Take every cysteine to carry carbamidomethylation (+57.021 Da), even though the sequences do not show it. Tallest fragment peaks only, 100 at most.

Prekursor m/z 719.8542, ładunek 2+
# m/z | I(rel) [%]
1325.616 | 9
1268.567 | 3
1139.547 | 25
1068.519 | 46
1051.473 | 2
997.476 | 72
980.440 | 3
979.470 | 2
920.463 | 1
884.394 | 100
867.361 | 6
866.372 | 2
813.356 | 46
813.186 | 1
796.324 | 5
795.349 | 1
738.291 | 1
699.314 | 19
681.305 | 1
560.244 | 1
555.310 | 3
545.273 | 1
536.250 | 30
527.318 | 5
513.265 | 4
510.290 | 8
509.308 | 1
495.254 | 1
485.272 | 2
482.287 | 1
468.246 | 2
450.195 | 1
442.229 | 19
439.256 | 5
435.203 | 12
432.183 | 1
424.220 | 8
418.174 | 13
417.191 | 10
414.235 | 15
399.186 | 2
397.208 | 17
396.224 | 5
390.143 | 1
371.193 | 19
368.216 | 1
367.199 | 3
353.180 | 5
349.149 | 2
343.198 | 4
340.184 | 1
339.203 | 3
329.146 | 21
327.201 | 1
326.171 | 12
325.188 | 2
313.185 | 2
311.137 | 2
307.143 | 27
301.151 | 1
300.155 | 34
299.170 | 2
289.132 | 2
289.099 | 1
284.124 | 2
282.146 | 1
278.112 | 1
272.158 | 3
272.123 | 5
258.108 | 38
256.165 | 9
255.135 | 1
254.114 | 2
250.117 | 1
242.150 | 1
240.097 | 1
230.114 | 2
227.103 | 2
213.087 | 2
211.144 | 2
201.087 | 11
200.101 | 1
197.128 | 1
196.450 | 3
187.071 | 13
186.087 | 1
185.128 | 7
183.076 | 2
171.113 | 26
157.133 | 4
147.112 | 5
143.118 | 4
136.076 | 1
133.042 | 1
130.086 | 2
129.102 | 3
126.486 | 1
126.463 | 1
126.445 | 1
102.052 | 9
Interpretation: LGEAALANYTQCK [0.99]
Formula: C61H99N17O21S; Precursor mass error: +1.1 ppm; Backbone bonds with an ion: 12 of 12; Source protein: Aldehyde dehydrogenase (SMACR_08869, A0A8S8ZEQ2); Position in protein: 475-487; Organism: Sordaria macrospora; Measured neutral mass: 1437.694 Da; Peptide ends: one end was not made by the enzyme; Order not shown by the fragments: none
Fragment assignments: 129.102 is y1-18; 130.086 is y1-17; 133.042 is C(cam) immonium; 136.076 is Y immonium; 143.118 is a2; 147.112 is y1; 157.133 is internal-AL-28; 171.113 is b2; 183.076 is internal-EA-18; 185.128 is internal-AL; 186.087 is internal-AN; 187.071 is internal-GE; 201.087 is internal-EA; 230.114 is internal-TQ; 240.097 is internal-GEA-18; 250.117 is internal-NY-28; 254.114 is internal-EAA-18; 256.165 is internal-AAL; 258.108 is internal-GEA; 272.123 is internal-EAA; 272.158 is a3; 278.112 is internal-NY; 282.146 is b3-18; 289.099 is internal-QC; 289.132 is y2-18; 299.170 is internal-LAN; 300.155 is b3; 307.143 is y2; 327.201 is internal-AALA; 329.146 is internal-GEAA; 343.198 is a4; 349.149 is internal-ANY; 353.180 is b4-18; 371.193 is b4; 390.143 is internal-TQC; 414.235 is a5; 417.191 is y3-18; 418.174 is y3-17; 424.220 is b5-18; 435.203 is y3; 442.229 is b5; 450.195 is internal-ANYT; 527.318 is a6; 536.250 is y4; 555.310 is b6; 681.305 is y5-18; 699.314 is y5; 795.349 is y6-18; 796.324 is y6-17; 813.356 is y6; 867.361 is y7-17; 884.394 is y7; 979.470 is y8-18; 997.476 is y8; 1068.519 is y9; 1139.547 is y10; 1325.616 is y12

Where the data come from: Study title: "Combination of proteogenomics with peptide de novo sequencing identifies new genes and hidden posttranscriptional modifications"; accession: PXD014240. Sample organism: Sordaria macrospora. Sample conditions: strain: R19027 (wild type); genotype: wild type; genome: PRJNA391581; material: mycelium; time: 7 days; medium: BMM liquid medium; method: trypsin digestion, pH 8. Proteolytic enzyme: trypsin.